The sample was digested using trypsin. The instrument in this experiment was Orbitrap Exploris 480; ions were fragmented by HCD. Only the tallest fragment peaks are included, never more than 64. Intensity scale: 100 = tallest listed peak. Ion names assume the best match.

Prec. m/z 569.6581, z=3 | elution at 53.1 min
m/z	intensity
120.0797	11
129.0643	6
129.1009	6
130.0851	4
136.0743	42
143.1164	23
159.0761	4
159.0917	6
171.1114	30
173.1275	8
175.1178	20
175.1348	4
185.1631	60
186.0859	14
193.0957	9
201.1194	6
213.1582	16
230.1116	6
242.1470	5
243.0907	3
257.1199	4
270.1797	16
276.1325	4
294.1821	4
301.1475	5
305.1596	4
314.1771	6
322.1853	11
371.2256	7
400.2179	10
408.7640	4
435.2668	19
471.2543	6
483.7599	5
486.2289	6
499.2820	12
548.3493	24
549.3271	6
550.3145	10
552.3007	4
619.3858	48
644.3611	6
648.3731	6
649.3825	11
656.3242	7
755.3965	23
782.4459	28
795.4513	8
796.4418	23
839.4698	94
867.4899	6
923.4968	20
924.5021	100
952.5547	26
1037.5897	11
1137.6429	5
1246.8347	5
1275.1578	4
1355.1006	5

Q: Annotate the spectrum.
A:
175.12	y1 +R
322.19	y2 +F
435.27	y3 +L
548.35	y4 +L
619.39	y5 +A
782.45	y6 +Y
839.47	y7 +G
952.55	y8 +I
1137.64	y10 +GQ
171.11	b2 +VA
270.18	b3 +V
371.23	b4 +T
499.28	b6 +GA
755.40	b9 +AGQ
305.16	y2-NH3
143.12	a2
129.06	internal-GA
159.08	internal-TG
173.13	internal-VT-CO
186.09	internal-GQ
201.12	internal-VT
230.11	internal-TGA
242.15	internal-QI
257.12	internal-AGQ
301.15	internal-TGAA
120.08	F immonium
136.07	Y immonium

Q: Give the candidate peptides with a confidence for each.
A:
* VAVTGAAGQIGYALLFR | 0.99

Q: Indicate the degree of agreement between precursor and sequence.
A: The m/z calculates to 569.6578, so the error is +0.5 ppm.

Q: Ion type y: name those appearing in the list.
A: y1, y2, y3, y4, y5, y6, y7, y8 and y10.

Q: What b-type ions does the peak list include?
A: b2, b3, b4, b6 and b9.

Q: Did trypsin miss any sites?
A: Missed sites: 0.